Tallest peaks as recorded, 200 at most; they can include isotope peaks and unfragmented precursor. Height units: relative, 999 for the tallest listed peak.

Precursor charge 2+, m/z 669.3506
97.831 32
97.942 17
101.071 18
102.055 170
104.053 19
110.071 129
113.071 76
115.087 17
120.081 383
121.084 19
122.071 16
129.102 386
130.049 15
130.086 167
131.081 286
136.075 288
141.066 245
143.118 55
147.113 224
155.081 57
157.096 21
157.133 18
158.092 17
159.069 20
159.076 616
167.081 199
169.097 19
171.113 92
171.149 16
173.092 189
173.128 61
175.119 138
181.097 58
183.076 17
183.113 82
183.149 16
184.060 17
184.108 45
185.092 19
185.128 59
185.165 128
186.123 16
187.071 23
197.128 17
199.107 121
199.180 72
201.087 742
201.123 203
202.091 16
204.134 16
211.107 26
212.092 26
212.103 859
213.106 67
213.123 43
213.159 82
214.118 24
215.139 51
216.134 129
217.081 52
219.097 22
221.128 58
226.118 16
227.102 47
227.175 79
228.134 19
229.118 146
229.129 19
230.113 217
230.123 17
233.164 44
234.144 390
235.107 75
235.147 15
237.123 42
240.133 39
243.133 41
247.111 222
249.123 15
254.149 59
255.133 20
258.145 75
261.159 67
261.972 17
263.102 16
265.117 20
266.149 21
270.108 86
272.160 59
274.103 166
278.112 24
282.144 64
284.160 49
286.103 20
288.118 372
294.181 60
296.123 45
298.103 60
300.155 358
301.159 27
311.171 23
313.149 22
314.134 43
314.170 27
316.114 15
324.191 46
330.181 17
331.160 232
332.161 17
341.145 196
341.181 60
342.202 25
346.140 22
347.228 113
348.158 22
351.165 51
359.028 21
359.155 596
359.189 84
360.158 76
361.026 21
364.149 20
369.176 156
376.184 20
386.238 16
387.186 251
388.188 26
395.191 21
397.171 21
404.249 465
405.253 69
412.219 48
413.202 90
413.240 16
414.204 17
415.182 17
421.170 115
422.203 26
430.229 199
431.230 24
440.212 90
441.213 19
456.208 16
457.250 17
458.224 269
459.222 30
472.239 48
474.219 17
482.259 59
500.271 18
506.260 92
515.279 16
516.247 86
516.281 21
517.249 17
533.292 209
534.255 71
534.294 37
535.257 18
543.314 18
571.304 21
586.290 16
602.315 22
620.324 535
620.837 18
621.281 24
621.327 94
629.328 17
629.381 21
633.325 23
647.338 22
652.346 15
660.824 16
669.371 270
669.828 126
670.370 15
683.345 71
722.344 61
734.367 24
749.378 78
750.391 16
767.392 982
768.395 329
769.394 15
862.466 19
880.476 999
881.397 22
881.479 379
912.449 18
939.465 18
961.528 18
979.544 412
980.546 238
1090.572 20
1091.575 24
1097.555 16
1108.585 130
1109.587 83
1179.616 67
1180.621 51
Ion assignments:
y1 +K 147.11
y2 +S 234.14
y3 +L 347.23
y4 +G 404.25
y5 +E 533.29
y6 +S 620.32
y7 +F 767.39
y8 +I 880.48
y9 +V 979.54
y10 +E 1108.59
y11 +A 1179.62
b2 +AS 159.08
b3 +A 230.11
b4 +E 359.16
b5 +V 458.22
b6 +I 571.30
y1-H2O 129.10
y1-NH3 130.09
y2-H2O 216.13
y4-H2O 386.24
y5-H2O 515.28
y6-H2O 602.32
y7-H2O 749.38
y8-H2O 862.47
y9-H2O 961.53
y10-H2O 1090.57
b2-H2O 141.07
b3-H2O 212.10
b4-H2O 341.15
b5-H2O 440.21
a2 131.08
a4 331.16
a5 430.23
a6 543.31
internal-GL-CO 143.12
internal-GL 171.11
internal-AE-CO 173.09
internal-LS-CO 173.13
internal-AE-H2O 183.08
internal-LS-H2O 183.11
internal-VI-CO 185.17
internal-EG 187.07
internal-AE 201.09
internal-LS 201.12
internal-EV-H2O 211.11
internal-VI 213.16
internal-SE 217.08
internal-EV 229.12
internal-IF-CO 233.16
internal-FS 235.11
internal-GLS-H2O 240.13
internal-GLS 258.15
internal-IF 261.16
internal-SAE-H2O 270.11
internal-SEG 274.10
internal-AEV-H2O 282.14
internal-SAE 288.12
internal-AEV 300.16
internal-EVI-H2O 324.19
internal-EVI 342.20
internal-FSE-H2O 346.14
internal-FSE 364.15
internal-SAEV 387.19
internal-AEVI 413.24
internal-FSEG 421.17
immonium E 102.06
immonium F 120.08
immonium F iso1 121.08
internal-AE iso1 202.09
b3-H2O iso1 213.11
internal-EV iso1 230.12
y2 iso1 235.15
internal-AEV iso1 301.16
a4 iso1 332.16
b4 iso1 360.16
internal-SAEV iso1 388.19
y4 iso1 405.25
a5 iso1 431.23
b5-H2O iso1 441.21
y5 iso1 534.29
y6 iso1 621.33
y7 iso1 768.40
y7 iso2 769.39
y8 iso1 881.48
y9 iso1 980.55
y10-H2O iso1 1091.58
y10 iso1 1109.59
y11 iso1 1180.62
Proposed peptide: ASAEVIFSEGLSK, probability 99%
Modifications: none; Bonds covered: 11 of 12; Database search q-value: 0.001; Protein match: Extracellular solute-binding protein family 1 (Cthe_1020, A3DE73); Precursor neutral mass: 1336.687 Da; Specificity: one end was not made by the enzyme; Order not shown by the fragments: A1-S2

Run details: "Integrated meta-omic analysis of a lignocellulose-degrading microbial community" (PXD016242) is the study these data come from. A cellulose-degrading, methane-producing microbial consortium (SEM1b) enriched from a biogas reactor was grown on spruce cellulose and sampled over its life cycle at eight time points in triplicate flasks. Metaproteomics, with metatranscriptomics and metabolomics, was used to estimate absolute protein and RNA levels and protein-to-RNA ratios per population over time. Conditions of this sample: organism: SEM1b microbial consortium (Ruminiclostridium thermocellum, Coprothermobacter proteolyticus, Methanothermobacter thermautotrophicus and others); material: cells from culture; medium: spruce cellulose medium; time: 18 h. Digestion enzyme: trypsin. Instrument used: Q Exactive. Fragmentation used: HCD.